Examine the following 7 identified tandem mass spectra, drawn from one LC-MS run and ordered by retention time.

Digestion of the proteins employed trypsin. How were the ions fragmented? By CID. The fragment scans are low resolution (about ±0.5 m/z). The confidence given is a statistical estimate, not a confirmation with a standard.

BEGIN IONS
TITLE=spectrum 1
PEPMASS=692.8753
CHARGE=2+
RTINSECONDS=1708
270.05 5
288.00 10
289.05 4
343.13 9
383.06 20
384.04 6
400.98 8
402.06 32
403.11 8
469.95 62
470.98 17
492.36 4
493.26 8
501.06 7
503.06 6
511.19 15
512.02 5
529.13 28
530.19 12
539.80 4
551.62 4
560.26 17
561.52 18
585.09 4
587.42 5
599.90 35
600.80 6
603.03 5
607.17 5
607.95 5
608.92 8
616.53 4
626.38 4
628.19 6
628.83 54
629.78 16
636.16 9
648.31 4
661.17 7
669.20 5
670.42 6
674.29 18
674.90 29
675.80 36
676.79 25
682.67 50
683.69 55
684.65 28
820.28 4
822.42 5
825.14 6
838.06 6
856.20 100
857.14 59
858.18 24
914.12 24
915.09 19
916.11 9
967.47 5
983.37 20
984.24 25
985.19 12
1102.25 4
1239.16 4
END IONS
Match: SVTLQPAQGTPSAK (prob. 99%)
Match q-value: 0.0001
Measured neutral mass: 1383.736 Da
Annotation:
402.06  y4
503.06  y5
560.26  y6
856.20  y9
984.24  y10
599.90  y12^2
288.00  b3
400.98  b4
529.13  b5
626.38  b6
825.14  b8
983.37  b10
967.47  y10-17
270.05  b3-18
383.06  b4-18
511.19  b5-18
501.06  a5
669.20  a7
683.69  parent-18^2
403.11  y4 M+1
530.19  b5 M+1
857.14  y9 M+1
985.19  y10 M+1

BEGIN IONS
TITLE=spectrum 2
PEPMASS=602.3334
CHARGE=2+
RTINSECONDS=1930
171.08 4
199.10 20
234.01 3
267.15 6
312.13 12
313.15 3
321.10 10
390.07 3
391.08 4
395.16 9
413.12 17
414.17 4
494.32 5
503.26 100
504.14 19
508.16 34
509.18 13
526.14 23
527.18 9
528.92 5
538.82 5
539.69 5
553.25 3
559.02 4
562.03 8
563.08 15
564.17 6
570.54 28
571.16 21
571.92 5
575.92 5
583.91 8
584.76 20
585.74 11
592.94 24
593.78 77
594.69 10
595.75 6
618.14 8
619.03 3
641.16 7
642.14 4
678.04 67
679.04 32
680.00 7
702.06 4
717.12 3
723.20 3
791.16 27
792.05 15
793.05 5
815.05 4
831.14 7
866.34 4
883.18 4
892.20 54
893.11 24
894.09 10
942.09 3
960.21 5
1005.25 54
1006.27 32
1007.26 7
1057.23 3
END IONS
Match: VVITIDNQSSK (prob. 99%)
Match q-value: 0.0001
Measured neutral mass: 1202.652 Da
Annotation:
234.01  y2
321.10  y3
563.08  y5
678.04  y6
791.16  y7
892.20  y8
1005.25  y9
503.26  y9^2
199.10  b2
312.13  b3
413.12  b4
526.14  b5
641.16  b6
883.18  b8
1057.23  b10
395.16  b4-18
508.16  b5-18
866.34  b8-17
171.08  a2
592.94  parent-18^2
414.17  b4 M+1
509.18  b5-18 M+1
527.18  b5 M+1
564.17  y5 M+1
642.14  b6 M+1
679.04  y6 M+1
792.05  y7 M+1
893.11  y8 M+1
1006.27  y9 M+1

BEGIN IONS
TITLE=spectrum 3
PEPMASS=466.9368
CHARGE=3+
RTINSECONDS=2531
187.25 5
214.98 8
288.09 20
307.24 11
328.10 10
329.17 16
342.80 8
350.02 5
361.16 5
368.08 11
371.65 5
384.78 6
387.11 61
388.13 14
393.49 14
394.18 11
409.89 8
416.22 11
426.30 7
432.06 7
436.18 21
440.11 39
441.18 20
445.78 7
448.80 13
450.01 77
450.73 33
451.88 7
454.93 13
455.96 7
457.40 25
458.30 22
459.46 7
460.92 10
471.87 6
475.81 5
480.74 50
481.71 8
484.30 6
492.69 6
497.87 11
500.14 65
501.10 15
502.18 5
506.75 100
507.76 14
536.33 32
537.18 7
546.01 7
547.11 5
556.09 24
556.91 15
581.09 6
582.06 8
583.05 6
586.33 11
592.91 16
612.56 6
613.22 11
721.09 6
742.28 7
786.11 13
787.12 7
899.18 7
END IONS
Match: KDTSPQEILVIR (prob. 90%)
Measured neutral mass: 1397.789 Da
Annotation:
288.09  y2
387.11  y3
500.14  y4
613.22  y5
307.24  y5^2
742.28  y6
371.65  y6^2
436.18  y7^2
484.30  y8^2
432.06  b4
329.17  b6^2
786.11  b7
393.49  b7^2
899.18  b8
450.01  b8^2
506.75  b9^2
556.09  b10^2
328.10  b3-17
497.87  b9-18^2
460.92  parent-18^3
388.13  y3 M+1
501.10  y4 M+1
787.12  b7 M+1

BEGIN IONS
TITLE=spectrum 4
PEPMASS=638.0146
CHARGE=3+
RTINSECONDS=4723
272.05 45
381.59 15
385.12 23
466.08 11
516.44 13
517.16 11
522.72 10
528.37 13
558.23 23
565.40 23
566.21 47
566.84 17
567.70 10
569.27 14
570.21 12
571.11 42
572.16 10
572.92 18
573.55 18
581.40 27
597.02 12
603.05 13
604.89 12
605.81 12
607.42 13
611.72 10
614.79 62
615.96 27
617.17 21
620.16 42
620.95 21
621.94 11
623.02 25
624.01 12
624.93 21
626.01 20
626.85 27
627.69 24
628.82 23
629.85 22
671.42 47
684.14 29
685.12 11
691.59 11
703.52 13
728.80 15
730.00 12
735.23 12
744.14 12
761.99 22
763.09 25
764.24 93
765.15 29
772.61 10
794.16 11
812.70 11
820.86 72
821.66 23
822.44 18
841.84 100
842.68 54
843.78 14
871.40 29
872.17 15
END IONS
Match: AVVGNAFAGADAALIDALPR (prob. 90%)
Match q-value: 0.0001
Measured neutral mass: 1911.022 Da
Annotation:
272.05  y2
385.12  y3
571.11  y5
684.14  y6
871.40  y18^2
522.72  b12^2
558.23  b13^2
614.79  b14^2
671.42  b15^2
728.80  b16^2
764.24  b17^2
820.86  b18^2
572.16  y5 M+1
685.12  y6 M+1

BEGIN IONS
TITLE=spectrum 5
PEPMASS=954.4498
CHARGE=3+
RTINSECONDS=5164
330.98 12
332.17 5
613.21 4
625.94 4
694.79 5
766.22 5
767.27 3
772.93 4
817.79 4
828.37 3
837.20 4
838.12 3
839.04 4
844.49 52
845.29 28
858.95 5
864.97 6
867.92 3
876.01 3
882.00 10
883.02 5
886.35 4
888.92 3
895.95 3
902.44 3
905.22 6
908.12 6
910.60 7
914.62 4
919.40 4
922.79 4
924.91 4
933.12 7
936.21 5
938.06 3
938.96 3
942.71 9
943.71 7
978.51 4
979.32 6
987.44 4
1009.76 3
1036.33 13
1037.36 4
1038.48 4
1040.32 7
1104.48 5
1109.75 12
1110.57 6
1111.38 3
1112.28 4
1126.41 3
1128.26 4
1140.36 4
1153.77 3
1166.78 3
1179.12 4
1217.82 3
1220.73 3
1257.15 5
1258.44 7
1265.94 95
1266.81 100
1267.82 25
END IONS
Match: C(cam)GLPTNFDASYC(cam)YALGYAAGALLHAGK (prob. 90%)
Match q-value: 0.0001
Measured neutral mass: 2860.328 Da
Annotation:
837.20  y9
1036.33  y20^2
1109.75  y21^2
1265.94  y24^2
844.49  y24^3
882.00  y25^3
330.98  b3
905.22  b8

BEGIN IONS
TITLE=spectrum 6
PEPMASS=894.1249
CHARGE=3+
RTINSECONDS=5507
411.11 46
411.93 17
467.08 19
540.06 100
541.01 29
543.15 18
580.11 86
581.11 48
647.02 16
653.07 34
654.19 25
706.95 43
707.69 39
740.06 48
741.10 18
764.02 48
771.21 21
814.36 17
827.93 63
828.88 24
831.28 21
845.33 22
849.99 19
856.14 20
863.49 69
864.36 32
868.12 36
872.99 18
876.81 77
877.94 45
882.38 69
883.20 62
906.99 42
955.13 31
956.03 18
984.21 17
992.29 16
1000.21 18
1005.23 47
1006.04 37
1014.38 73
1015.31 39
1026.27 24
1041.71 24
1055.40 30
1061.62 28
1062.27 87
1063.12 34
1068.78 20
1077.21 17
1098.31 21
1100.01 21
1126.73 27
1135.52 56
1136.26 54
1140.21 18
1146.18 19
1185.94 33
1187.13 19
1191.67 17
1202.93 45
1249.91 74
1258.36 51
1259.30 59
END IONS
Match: APAGAVIPFGSMELALEASQSLETYK (prob. 90%)
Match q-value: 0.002
Measured neutral mass: 2679.353 Da
Annotation:
411.11  y3
540.06  y4
653.07  y5
740.06  y6
868.12  y7
955.13  y8
1026.27  y9
467.08  b6
580.11  b7
706.95  b15^2
827.93  b17^2
863.49  b18^2
906.99  b19^2
1014.38  b21^2
1135.52  b23^2
1185.94  b24^2
411.93  y3 M+1
541.01  y4 M+1
741.10  y6 M+1
956.03  y8 M+1

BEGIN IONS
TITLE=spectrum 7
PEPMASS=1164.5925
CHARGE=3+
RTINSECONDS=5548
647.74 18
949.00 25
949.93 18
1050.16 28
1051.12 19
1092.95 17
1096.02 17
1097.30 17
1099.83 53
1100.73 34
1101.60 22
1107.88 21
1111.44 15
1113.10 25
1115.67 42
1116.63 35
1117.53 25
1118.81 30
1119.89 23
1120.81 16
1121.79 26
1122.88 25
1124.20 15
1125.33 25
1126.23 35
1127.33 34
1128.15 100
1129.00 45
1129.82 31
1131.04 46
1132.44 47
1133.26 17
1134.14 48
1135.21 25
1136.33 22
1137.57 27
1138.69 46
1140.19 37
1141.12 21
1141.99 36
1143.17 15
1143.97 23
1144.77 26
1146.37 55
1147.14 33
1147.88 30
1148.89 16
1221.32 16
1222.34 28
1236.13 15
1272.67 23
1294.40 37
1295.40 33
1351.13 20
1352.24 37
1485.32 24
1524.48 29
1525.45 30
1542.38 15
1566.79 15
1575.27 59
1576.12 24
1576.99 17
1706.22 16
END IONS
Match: YRPAVPILSVVVPVLSTDSFDWTC(cam)TDETPAR (prob. 90%)
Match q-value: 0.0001
Measured neutral mass: 3490.756 Da
Annotation:
1099.83  y19^2
1272.67  b23^2
1352.24  b24^2
1575.27  b28^2